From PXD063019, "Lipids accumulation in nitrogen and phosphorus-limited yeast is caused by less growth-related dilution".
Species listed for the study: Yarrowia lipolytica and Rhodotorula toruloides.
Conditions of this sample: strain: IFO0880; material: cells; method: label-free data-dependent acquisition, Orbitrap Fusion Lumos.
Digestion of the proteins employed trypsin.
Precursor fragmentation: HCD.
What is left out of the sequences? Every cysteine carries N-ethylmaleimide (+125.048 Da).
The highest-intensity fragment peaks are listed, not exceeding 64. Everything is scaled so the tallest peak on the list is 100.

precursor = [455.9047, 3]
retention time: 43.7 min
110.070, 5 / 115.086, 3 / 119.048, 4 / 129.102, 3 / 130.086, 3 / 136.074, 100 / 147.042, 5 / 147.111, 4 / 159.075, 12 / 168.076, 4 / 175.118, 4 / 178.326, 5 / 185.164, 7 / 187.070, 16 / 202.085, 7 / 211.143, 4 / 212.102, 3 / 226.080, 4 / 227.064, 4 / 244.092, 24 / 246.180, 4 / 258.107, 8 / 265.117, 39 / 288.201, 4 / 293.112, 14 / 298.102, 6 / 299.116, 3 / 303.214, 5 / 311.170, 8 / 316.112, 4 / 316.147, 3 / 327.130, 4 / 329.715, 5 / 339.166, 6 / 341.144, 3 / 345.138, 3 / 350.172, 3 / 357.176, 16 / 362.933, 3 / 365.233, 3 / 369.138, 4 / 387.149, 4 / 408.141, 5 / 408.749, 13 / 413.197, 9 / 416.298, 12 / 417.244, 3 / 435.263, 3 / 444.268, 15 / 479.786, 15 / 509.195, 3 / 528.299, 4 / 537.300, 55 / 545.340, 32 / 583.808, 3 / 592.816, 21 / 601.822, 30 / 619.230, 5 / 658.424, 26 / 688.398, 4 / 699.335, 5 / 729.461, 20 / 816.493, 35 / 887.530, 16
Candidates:
1) YEDAASALEIRK (99%)
Modifications: none; Calculated monoisotopic mass: 1364.6936 Da; Precursor error: -1.0 ppm; Intensity explained: 76%; Order taken from the database: none
Assigned peaks: 129.102 -> y1-H2O; 130.086 -> y1-NH3; 136.074 -> imm Y; 147.111 -> y1; 159.075 -> internal-AS; 187.070 -> internal-DA; 258.107 -> internal-DAA; 265.117 -> a2; 293.112 -> b2; 298.102 -> internal-EDA-H2O; 303.214 -> y2; 316.112 -> internal-EDA; 329.715 -> y5++; 345.138 -> internal-DAAS; 365.233 -> y6++; 387.149 -> internal-EDAA; 408.141 -> b3; 408.749 -> y7++; 416.298 -> y3; 435.263 -> y8-H2O++; 444.268 -> y8++; 479.786 -> y9++; 528.299 -> y10-H2O++; 537.300 -> y10++; 545.340 -> y4; 592.816 -> y11-H2O++; 601.822 -> y11++; 619.230 -> b6-H2O; 658.424 -> y5; 729.461 -> y6; 816.493 -> y7; 887.530 -> y8